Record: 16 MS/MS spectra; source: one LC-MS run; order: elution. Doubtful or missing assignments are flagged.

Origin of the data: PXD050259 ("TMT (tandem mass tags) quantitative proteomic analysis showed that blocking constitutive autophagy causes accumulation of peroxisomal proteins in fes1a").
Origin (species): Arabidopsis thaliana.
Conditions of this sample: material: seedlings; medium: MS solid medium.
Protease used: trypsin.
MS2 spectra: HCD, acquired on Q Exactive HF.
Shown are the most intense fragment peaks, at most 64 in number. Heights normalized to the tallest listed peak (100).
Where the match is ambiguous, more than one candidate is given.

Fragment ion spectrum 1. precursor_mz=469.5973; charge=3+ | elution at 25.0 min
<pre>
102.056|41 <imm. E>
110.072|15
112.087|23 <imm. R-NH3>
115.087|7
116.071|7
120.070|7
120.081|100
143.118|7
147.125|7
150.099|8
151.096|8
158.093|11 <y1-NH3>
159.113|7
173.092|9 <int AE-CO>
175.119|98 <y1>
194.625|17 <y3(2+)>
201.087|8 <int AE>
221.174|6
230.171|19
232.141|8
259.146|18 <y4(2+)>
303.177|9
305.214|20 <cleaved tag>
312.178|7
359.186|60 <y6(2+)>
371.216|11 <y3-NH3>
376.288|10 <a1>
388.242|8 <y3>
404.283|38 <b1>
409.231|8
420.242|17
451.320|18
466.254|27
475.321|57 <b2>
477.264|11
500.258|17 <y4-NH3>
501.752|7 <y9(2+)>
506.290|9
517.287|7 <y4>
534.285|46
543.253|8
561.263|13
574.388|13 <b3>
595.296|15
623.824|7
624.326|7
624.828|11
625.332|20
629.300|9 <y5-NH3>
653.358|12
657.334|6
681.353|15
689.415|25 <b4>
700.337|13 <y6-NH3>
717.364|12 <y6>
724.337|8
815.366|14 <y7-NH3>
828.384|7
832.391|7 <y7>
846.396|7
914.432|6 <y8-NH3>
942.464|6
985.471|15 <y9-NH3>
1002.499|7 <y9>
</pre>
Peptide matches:
- [+304.2071]-VAVDAEEGRR selected as M+1: 99%

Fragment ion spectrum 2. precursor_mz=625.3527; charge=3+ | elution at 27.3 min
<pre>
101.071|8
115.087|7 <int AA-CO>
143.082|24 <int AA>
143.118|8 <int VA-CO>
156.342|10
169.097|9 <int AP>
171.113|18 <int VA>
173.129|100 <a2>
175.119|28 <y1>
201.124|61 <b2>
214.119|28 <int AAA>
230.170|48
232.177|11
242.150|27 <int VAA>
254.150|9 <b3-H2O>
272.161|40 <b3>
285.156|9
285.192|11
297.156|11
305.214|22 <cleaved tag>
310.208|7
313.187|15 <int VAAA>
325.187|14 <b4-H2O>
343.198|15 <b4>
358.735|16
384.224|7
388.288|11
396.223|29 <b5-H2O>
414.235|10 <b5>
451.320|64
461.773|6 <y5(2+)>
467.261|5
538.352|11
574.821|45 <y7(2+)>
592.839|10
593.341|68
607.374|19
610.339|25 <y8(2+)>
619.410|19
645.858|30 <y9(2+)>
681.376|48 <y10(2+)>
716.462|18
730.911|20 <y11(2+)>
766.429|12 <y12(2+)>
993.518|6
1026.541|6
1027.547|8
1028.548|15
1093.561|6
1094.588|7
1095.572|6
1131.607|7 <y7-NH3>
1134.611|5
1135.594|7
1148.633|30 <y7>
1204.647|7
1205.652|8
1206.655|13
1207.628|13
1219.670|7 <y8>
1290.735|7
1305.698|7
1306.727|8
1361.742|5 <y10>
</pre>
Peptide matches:
- TVAAAVAAAPENSNK[+304.2071]R: 99%

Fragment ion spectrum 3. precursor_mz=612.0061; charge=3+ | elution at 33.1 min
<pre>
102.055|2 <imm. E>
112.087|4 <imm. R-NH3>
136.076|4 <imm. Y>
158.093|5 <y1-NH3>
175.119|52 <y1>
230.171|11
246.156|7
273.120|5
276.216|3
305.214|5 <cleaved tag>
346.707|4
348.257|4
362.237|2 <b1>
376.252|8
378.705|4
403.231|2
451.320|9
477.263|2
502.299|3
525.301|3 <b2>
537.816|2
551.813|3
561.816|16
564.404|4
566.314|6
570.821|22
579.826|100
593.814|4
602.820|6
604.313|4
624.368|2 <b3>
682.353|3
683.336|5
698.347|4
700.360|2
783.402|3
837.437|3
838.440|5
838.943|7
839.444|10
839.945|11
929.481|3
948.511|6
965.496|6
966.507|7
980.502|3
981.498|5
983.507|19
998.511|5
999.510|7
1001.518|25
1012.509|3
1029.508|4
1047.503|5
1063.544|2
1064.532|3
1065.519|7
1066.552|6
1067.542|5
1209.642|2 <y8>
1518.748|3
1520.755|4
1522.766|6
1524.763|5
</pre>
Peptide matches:
- [+304.2071]-GYVSEEEAGK[+304.2071]R selected as M+1: 70%

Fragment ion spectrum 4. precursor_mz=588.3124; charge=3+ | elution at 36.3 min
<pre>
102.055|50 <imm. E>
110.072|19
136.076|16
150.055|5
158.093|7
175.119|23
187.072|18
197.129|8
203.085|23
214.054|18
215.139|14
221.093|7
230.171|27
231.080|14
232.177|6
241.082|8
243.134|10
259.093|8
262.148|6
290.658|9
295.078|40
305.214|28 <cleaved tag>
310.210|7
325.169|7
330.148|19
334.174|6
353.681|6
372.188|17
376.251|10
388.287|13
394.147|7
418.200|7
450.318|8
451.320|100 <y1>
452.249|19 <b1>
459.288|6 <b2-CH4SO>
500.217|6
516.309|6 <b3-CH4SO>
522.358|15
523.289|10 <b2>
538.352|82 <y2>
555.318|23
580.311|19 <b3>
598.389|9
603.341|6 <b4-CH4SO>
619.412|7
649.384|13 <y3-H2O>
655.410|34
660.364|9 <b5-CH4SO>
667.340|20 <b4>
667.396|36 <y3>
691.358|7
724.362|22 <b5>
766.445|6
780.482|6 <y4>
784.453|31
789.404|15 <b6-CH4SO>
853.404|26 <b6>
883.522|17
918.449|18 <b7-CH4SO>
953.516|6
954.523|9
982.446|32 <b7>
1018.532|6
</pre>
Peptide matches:
- [+304.2071]-M[+15.9949]AGSGEELESK[+304.2071] selected as M+1: 99%

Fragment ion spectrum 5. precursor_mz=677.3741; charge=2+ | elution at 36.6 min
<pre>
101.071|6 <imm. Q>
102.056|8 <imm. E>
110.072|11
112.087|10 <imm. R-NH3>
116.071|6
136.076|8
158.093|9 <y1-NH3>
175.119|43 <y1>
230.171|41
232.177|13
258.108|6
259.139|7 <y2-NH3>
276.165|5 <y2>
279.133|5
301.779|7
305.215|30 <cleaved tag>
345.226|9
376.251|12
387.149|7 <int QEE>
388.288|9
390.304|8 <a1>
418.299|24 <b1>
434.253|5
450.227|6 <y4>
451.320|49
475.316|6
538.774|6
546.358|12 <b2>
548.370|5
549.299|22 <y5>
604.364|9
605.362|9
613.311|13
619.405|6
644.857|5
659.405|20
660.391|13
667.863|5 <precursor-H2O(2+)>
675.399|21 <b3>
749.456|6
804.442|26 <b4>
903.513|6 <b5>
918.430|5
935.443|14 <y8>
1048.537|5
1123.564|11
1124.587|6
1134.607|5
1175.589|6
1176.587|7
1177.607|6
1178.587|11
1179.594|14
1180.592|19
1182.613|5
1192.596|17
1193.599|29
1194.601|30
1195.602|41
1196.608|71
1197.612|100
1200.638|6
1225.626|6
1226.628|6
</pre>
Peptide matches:
- [+304.2071]-LQEEVSSTR selected as M+1: 99%

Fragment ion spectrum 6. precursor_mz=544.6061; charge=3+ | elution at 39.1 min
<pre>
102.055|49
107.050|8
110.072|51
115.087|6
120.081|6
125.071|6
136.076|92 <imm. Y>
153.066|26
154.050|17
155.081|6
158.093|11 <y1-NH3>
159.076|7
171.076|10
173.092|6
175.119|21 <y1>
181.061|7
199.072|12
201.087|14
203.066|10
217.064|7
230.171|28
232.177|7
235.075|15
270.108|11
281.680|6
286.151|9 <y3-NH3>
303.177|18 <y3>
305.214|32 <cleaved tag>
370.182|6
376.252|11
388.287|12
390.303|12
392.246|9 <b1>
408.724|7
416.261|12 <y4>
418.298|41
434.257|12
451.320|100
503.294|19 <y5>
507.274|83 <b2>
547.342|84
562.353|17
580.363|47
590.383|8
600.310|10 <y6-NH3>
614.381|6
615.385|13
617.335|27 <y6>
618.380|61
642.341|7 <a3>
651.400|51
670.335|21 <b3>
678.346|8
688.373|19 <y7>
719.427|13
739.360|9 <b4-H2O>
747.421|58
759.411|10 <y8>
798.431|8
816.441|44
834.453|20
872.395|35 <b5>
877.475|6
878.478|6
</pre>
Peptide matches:
- [+304.2071]-SDYSDAANSIGAR selected as M+1: 99%

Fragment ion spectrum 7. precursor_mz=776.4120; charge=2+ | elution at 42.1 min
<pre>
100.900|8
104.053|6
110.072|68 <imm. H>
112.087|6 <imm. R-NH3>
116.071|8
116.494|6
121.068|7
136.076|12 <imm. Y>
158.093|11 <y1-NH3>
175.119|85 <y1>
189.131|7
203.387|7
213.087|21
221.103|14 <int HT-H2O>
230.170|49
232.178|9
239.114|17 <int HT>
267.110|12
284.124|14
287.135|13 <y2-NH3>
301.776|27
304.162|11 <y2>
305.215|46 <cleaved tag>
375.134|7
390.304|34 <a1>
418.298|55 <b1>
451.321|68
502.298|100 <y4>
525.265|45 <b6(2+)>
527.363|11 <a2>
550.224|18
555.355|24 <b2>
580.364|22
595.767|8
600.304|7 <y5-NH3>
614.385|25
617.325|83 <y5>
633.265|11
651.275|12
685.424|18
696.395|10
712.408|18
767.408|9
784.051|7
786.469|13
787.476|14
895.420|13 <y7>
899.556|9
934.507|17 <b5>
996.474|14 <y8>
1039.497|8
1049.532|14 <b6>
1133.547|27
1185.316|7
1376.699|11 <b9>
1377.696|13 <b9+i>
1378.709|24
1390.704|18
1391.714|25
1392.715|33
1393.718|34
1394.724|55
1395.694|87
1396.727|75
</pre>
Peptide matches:
- [+304.2071]-LHTYDDVVER selected as M+1: 99%

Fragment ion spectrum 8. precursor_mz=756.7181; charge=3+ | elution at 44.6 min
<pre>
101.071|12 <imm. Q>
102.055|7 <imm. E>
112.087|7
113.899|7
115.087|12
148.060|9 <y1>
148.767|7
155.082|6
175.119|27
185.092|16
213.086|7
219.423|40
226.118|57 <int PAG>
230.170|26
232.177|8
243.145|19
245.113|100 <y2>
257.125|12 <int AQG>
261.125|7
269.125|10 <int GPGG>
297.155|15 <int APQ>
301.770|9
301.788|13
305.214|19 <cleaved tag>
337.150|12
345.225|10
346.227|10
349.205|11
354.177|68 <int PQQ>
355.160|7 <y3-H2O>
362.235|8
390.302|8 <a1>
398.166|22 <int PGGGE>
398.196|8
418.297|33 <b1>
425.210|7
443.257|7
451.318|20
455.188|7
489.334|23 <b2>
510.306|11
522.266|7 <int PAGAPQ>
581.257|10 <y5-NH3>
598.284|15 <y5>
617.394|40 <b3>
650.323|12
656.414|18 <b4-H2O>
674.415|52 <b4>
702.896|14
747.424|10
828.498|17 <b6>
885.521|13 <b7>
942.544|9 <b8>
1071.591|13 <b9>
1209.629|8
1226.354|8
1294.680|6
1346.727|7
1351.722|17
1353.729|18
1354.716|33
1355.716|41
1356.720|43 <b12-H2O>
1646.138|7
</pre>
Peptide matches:
- [+304.2071]-LAQGPGGGETTTPAGAPQQPE: 99%

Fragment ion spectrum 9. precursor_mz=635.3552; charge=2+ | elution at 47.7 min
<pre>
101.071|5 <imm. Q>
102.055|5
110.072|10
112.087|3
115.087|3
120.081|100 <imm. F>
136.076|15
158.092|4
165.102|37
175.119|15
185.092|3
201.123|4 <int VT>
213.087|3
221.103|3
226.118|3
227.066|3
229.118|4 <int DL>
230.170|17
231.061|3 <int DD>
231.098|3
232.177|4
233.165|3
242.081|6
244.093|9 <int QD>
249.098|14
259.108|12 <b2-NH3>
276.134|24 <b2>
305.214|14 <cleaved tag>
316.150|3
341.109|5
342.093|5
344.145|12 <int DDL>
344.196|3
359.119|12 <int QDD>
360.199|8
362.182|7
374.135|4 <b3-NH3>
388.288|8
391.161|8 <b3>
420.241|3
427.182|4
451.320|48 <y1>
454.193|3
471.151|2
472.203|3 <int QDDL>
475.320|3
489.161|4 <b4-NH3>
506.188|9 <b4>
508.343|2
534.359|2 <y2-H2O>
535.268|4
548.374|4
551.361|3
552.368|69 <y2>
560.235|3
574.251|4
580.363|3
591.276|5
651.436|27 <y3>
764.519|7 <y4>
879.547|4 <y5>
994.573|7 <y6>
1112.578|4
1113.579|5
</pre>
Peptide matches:
- FQDDLVTK[+304.2071]: 99%

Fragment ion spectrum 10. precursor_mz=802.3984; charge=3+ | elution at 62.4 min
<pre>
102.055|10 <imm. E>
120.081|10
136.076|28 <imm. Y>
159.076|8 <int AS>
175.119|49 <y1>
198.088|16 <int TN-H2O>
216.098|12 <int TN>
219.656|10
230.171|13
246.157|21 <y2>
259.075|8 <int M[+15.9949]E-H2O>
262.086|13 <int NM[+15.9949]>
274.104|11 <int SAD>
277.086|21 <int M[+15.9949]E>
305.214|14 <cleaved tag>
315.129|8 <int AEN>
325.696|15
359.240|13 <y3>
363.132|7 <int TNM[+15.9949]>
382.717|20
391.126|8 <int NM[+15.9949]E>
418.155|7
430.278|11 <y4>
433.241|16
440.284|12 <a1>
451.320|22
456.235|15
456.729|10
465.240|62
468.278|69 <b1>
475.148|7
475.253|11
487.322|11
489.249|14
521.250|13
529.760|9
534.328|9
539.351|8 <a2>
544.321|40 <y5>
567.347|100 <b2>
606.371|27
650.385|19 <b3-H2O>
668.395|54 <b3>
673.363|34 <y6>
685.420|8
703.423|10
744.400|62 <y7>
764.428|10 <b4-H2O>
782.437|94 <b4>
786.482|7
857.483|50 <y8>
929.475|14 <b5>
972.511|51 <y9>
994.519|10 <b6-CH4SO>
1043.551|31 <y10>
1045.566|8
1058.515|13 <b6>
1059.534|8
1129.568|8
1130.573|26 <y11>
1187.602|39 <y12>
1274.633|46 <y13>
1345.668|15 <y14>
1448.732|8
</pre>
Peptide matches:
- [+304.2071]-YVTNM[+15.9949]EASGSADLAENALAR selected as M+2: 99%

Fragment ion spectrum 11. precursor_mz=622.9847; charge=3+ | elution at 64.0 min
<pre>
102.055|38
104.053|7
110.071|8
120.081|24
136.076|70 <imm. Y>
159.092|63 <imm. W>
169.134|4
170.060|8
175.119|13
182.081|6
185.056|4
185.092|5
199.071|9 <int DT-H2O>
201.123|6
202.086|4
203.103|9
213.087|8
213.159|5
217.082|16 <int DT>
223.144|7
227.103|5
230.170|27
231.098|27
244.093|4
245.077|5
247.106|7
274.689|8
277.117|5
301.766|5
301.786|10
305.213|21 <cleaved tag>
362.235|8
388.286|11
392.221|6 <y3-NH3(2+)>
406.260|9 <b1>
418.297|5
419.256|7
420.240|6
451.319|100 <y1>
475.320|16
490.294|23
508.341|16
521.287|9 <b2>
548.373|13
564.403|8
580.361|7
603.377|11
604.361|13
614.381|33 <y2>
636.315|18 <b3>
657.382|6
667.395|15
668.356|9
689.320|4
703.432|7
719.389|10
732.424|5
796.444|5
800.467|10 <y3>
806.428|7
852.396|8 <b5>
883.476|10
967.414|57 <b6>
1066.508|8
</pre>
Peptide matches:
- [+304.2071]-TDDTDDVWYK[+304.2071] selected as M+1: 99%

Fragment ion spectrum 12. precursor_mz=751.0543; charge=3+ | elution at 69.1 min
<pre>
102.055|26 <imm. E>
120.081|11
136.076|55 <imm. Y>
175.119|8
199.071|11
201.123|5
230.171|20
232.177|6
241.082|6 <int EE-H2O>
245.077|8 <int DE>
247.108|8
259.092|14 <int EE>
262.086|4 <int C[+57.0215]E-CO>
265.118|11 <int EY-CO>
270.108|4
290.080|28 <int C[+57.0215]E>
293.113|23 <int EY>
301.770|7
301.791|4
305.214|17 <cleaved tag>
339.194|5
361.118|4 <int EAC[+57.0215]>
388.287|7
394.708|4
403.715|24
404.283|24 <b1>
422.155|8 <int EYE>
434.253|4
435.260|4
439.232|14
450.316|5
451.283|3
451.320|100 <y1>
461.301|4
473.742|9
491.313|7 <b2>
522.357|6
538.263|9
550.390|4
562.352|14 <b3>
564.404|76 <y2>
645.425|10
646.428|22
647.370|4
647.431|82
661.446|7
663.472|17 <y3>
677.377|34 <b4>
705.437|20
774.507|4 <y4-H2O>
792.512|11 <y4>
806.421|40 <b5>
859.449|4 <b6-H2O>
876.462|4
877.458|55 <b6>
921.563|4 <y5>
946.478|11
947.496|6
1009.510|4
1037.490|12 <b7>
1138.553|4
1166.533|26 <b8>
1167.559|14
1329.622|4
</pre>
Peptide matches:
- [+304.2071]-VSADEAC[+57.0215]EYEEVIK[+304.2071] selected as M+1: 99%

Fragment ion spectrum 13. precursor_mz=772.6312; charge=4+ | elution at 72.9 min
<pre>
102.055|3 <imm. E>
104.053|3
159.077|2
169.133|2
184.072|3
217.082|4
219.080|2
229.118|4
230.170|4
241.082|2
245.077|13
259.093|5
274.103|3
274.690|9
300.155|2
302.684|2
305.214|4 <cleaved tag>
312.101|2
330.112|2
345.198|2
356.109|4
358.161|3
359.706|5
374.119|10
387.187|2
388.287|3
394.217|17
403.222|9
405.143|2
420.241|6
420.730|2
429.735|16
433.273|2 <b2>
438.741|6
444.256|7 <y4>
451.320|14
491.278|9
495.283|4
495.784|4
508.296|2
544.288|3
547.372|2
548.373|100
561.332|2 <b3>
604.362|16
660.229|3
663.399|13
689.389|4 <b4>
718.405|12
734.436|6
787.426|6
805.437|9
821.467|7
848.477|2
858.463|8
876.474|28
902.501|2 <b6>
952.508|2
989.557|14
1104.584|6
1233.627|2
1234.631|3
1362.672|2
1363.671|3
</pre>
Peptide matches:
- [+304.2071]-GAQQVNLPVPEGC[+57.0215]TDPVAEN[+0.9840]FDPTAR: 35%
- [+304.2071]-GAQQVNLPVPEGC[+57.0215]TDPVAENFDPTAR selected as M+1: 10%
A deamidated peptide is hard to tell from a heavier isotope of the unmodified one.

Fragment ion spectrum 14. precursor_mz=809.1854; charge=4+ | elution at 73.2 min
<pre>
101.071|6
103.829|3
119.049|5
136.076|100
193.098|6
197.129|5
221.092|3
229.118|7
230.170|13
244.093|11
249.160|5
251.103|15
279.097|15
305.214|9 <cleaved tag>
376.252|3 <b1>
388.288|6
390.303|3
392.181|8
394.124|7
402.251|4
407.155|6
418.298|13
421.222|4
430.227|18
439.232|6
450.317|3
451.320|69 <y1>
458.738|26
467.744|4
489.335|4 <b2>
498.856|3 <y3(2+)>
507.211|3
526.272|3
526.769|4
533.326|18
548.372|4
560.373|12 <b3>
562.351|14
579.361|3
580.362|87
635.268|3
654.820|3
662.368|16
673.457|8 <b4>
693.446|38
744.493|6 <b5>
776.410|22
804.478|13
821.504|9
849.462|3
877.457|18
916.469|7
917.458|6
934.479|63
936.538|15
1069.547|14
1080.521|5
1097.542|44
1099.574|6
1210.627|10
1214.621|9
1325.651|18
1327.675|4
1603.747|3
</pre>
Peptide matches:
- [+304.2071]-AIAIASGSGETEEEDDLEDLK[+304.2071]K[+304.2071] selected as M+1: 80%

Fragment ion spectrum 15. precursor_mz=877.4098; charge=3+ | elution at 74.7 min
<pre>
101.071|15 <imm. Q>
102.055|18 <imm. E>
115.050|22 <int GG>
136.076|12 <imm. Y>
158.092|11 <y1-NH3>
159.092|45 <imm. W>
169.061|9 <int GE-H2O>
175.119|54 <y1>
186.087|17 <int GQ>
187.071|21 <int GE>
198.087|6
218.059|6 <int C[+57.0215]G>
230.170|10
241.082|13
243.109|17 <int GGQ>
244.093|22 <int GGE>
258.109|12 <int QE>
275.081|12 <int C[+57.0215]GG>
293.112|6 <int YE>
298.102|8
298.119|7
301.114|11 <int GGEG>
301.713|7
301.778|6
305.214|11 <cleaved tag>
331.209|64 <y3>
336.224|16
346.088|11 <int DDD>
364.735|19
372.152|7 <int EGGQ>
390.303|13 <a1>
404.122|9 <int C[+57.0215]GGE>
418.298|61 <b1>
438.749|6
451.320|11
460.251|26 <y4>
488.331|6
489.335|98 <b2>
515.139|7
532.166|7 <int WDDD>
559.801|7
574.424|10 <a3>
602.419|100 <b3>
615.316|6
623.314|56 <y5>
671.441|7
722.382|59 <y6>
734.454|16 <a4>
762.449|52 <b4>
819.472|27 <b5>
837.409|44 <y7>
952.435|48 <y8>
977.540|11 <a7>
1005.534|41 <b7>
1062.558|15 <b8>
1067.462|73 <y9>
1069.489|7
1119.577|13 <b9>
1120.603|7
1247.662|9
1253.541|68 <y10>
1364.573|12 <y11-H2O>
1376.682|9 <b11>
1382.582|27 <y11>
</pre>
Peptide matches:
- [+304.2071]-LALC[+57.0215]GGEGGQEWDDDVYEGVR selected as M+1: 99%

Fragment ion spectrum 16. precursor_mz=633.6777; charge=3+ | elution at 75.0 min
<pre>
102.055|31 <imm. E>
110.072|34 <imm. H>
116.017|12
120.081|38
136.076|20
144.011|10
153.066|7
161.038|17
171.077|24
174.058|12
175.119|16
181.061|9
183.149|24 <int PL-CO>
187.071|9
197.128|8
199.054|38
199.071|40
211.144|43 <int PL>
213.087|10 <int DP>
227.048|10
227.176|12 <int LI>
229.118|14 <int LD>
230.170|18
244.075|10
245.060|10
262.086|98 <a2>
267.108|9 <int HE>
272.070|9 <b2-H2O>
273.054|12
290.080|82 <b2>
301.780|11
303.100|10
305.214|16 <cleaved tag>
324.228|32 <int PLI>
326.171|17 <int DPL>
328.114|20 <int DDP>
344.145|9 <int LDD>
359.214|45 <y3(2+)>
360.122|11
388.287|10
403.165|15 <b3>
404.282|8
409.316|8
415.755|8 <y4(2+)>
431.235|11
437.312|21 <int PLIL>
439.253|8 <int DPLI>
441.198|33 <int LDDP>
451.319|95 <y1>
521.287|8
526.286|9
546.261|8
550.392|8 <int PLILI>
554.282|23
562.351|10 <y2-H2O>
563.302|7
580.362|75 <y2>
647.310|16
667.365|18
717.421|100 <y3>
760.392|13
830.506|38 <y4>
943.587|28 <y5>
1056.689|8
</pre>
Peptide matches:
- C[+57.0215]ELDDPLILIHEK[+304.2071]: 99%